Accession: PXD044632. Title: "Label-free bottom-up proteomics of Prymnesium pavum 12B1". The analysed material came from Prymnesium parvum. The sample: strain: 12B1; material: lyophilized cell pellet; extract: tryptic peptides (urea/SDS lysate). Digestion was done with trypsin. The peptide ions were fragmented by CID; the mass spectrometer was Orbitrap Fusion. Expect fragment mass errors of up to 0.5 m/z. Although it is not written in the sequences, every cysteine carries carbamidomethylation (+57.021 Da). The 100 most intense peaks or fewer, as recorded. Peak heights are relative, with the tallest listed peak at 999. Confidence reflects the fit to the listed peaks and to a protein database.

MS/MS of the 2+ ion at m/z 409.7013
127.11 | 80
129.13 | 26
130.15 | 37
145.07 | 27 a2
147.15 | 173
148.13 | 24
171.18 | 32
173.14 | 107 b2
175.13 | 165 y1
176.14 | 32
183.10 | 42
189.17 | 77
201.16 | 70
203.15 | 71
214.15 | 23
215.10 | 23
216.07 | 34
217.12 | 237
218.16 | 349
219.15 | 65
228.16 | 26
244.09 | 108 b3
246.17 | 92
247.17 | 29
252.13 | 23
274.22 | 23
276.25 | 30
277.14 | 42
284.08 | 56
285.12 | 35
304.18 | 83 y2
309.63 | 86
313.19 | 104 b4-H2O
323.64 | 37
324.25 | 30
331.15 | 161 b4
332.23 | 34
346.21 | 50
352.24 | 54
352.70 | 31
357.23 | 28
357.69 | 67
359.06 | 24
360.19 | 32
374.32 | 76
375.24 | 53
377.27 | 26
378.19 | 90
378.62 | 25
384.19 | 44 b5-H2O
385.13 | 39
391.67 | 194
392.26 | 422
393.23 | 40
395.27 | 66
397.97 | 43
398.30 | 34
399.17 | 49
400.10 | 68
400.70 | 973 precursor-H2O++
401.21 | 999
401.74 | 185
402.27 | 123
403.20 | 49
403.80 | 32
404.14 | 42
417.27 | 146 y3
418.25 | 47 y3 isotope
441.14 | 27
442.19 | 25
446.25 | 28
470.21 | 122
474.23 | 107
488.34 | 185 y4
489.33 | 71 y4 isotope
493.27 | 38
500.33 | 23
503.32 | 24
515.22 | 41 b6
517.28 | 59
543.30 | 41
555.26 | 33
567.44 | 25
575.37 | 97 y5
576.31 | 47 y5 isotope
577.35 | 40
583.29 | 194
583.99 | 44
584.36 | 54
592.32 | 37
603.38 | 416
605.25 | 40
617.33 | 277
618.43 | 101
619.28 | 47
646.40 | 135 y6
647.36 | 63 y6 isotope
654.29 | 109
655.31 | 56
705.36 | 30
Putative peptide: GDASAIER
How sure: near certain, 99%
Modifications: none
Monoisotopic mass: 817.3930 Da
Mass error: -6.0 ppm
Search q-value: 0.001
From protein: SnoaL-like domain-containing protein (AB1Y20_006918, A0AB34IZQ2)
Protein positions: 72-79
Protein's organism: Prymnesium parvum
Order not fixed by the main ion series: G1-D2